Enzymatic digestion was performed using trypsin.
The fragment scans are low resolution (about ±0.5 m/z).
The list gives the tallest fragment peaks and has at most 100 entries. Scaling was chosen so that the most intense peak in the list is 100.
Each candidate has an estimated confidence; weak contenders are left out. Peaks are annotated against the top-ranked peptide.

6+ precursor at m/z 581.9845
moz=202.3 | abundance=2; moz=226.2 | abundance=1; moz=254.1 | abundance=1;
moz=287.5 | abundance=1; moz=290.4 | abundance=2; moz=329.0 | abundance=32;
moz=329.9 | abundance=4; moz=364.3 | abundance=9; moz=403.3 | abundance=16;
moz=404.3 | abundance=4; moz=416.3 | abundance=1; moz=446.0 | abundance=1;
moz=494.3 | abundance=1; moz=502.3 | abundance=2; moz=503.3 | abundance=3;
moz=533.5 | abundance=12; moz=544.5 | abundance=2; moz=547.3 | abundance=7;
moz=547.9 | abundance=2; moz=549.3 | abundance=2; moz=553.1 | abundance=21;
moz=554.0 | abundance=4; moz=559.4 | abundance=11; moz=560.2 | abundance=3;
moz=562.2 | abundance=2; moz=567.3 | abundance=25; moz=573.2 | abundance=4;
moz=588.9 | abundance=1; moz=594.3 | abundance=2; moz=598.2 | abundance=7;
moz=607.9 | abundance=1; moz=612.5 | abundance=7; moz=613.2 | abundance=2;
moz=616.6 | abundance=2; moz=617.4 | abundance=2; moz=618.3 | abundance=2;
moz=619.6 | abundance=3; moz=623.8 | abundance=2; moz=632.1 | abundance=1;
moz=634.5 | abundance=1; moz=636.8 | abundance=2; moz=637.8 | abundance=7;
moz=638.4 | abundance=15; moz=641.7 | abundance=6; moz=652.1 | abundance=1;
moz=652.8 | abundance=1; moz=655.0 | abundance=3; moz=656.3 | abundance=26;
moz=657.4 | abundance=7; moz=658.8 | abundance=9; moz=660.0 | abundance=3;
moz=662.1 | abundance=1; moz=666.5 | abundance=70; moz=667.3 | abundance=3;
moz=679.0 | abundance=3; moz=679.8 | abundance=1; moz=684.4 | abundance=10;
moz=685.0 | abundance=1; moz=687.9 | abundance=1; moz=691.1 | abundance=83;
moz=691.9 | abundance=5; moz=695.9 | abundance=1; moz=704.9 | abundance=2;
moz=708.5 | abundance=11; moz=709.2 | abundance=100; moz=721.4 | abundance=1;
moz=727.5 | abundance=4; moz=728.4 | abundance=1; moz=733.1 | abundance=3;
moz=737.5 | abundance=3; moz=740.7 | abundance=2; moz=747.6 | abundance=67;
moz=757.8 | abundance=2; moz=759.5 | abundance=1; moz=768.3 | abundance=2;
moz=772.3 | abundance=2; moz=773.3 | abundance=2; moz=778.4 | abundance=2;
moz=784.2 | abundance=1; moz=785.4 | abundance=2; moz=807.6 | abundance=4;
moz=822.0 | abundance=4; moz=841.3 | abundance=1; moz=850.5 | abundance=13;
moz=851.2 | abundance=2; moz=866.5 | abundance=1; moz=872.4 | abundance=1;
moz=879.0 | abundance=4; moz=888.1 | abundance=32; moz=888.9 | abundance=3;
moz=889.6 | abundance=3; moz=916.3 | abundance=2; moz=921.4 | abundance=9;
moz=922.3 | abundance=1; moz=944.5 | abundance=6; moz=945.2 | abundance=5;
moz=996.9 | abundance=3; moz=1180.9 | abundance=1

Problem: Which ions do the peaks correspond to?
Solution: 202.3 = y3 2+, 329.0 = y6 2+, 364.3 = y7 2+, 403.3 = y3, 404.3 = y3 13C, 502.3 = y4, 559.4 = y5, 560.2 = y5 13C, 638.4 = b13 2+ or y6-H2O, 656.3 = y6, 657.4 = y6 13C, 708.5 = b7, 727.5 = y7, 728.4 = y7 13C, 850.5 = b24 3+, 888.1 = b25 3+

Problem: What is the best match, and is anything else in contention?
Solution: VVNPLGKPIDGKGDIDTQHSHPLEIVAPGVIDR, 99%

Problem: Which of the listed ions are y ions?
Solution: y3, y4, y5, y6 and y7.

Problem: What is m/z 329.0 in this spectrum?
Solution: m/z 329.0: y6 2+, the last 6 residues (PGVIDR), charge 2+.

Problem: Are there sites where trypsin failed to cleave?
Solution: Missed sites: 1, after K12.

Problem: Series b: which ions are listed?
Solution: b7, b24 and b25.